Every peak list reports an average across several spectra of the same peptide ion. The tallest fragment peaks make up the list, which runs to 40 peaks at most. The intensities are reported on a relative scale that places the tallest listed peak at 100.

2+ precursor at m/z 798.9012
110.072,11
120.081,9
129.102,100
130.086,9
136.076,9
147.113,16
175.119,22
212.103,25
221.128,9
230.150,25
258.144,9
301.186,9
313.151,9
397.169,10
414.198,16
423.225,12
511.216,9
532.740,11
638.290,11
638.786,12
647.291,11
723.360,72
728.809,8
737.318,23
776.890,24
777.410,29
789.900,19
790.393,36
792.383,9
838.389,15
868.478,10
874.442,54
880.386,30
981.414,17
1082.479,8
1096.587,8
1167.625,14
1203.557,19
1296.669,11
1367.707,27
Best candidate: TFKPERDGLFC(cam)AR
Match probability: 90%
Calculated monoisotopic mass: 1595.7878 Da
Matched intensity: 32%
Bonds covered: 3 of 12
Order not fixed by the main ion series: T1-R6, G8-A12
What each peak is: y6+ (723.360) | b7+ (874.442) | p-NH3++ (790.393) | y1+ (175.119) | p-H2O++ (789.900) | y10-NH3+ (1203.557) | y7+ (838.389) | F immonium (120.081) | a2+ (221.128)

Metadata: The sample analysed here came from Escherichia coli. Note that fragmentation was by HCD.